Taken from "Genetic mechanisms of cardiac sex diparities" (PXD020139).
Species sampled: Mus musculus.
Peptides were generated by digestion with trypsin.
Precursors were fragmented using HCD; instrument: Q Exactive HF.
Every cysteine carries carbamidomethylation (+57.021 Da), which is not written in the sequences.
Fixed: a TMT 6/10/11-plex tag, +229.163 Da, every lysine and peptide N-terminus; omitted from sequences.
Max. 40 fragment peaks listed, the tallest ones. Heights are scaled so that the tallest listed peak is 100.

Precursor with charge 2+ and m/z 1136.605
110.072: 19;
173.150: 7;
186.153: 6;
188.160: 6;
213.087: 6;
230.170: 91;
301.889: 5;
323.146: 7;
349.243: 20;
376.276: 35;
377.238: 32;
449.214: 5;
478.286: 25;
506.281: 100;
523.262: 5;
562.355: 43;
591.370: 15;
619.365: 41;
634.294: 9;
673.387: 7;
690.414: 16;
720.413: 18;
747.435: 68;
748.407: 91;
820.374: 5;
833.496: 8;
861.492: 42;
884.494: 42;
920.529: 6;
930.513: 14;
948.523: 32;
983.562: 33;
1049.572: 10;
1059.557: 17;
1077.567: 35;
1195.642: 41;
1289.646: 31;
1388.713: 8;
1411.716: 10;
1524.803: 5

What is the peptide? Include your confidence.
#1 FEIELSEPDVHGQWK (confidence 99%)

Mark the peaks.
* 506.281 = b2
* 748.407 = b4
* 230.170 = tag ion
* 747.435 = y4
* 562.355 = y2
* 884.494 = y5
* 861.492 = b5
* 619.365 = b3
* 1195.642 = y8
* 1077.567 = b7
* 376.276 = y1
* 983.562 = y6
* 948.523 = b6
* 377.238 = b1
* 1289.646 = b9
* 478.286 = a2
* 349.243 = a1
* 110.072 = immonium H
* 720.413 = a4
* 1059.557 = b7-18
* 690.414 = y3
* 591.370 = a3
* 930.513 = b6-18
* 1411.716 = y10
* 1049.572 = a7
* 634.294 = internal-PDVHGQ
* 833.496 = a5
* 1388.713 = b10
* 323.146 = internal-HGQ
* 673.387 = y3-17
* 213.087 = internal-PD
* 920.529 = a6
* 1524.803 = y11
* 449.214 = internal-PDVH

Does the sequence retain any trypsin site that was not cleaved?
None.

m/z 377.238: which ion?
The m/z 377.238 peak is b1, meaning the first residue (F), charge 1+.